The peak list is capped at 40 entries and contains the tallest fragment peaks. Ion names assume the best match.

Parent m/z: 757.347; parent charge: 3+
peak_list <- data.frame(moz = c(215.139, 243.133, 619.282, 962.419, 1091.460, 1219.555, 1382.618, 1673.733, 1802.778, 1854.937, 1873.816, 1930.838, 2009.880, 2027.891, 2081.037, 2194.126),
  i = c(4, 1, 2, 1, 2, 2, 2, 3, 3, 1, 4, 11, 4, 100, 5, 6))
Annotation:
y4 619.282
y7 +DEV 962.419
y8 +E 1091.460
y9 +K 1219.555
y10 +Y 1382.618
y12 +YQ 1673.733
y13 +E 1802.778
y14 +A 1873.816
y15 +G 1930.838
y16 +P 2027.891
b2 +EL 243.133
y16-H2O 2009.880
a2 215.139
Peptide matches:
- ELPGAEYQYKEDEVWEER	99%
PTMs: none; Elemental formula: C101H144N24O36; Calculated monoisotopic mass: 2269.0175 Da; Matched intensity: 92%; Protein match: Bone morphogenetic protein 3 (BMP3, P22444); Position in protein: 304-321; Protein's organism: Bos taurus; Neutral mass: 2269.019 Da

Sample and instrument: The sample originates from Bos taurus. The experiment did not involve protease digestion of the sample.